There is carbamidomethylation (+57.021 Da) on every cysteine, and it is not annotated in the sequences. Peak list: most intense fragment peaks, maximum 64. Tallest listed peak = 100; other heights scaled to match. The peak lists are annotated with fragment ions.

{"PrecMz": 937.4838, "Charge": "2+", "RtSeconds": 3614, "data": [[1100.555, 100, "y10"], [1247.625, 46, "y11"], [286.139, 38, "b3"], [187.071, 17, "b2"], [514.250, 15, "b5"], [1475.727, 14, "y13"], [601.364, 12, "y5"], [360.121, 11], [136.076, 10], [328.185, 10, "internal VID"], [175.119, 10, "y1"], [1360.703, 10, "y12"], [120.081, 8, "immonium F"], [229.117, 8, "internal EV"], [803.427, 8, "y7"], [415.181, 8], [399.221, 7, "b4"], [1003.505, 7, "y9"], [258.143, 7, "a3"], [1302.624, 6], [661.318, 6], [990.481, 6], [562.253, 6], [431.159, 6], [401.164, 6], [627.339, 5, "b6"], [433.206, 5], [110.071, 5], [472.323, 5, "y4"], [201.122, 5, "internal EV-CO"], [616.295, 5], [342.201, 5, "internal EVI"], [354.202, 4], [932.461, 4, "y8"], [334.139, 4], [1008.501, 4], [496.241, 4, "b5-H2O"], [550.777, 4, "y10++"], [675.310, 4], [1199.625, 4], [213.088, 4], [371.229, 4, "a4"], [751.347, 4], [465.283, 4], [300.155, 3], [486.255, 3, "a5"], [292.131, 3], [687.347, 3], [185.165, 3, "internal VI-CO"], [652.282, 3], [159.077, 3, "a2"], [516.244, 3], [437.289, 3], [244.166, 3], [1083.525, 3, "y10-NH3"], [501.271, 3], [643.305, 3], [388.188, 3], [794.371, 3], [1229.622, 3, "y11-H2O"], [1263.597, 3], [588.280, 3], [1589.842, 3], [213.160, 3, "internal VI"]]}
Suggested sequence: GEVIDIFPAESDELALR 0.99
Modifications: none; Elemental formula: C83H132N20O29; Calculated monoisotopic mass: 1872.9469 Da; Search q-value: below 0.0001; Order not shown by the fragments: G1-E2, S11-D12, L14-L16

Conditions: Protease used: trypsin. Spectra were recorded on Q Exactive using HCD fragmentation.